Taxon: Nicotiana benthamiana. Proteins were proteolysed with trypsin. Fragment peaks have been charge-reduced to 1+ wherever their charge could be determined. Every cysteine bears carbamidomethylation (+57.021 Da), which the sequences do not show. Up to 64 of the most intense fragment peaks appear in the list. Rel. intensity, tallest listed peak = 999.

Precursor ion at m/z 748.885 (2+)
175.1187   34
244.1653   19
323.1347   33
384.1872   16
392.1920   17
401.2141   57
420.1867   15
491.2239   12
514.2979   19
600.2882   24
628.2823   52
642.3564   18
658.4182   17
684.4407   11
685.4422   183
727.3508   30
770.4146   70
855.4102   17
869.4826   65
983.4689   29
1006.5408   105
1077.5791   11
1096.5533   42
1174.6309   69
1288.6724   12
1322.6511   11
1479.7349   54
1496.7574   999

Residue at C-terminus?
Arginine (R).

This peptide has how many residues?
13 residues long.

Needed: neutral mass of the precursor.
1495.755 Da, i.e. (m/z − 1.00728) × 2.

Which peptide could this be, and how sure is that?
(-17.03)-QPNPAHVQQLPER - 0.99

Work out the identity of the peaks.
mz,ion
175.1187,y1
323.1347,b3
384.1872,y3-NH3
392.1920,a4
401.2141,y3
420.1867,b4
491.2239,b5
514.2979,y4
600.2882,a6
628.2823,b6
642.3564,y5
727.3508,b7
770.4146,y6
855.4102,b8
869.4826,y7
983.4689,b9
1006.5408,y8
1077.5791,y9
1096.5533,b10
1174.6309,y10
1288.6724,y11
1322.6511,b12
1496.7574,prec

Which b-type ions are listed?
b3, b4, b5, b6, b7, b8, b9, b10 and b12.

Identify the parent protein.
Rae1-like protein At1g80670 (LOC104219221, A0A1U7W0J7, Nicotiana sylvestris), residues 143 to 155 (shared; other genes: 3).

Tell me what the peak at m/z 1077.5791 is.
m/z: 1077.5791 | Ion: y9 | Description: the last 9 residues (AHVQQLPER), charge 1+

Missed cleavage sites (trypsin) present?
The peptide contains none.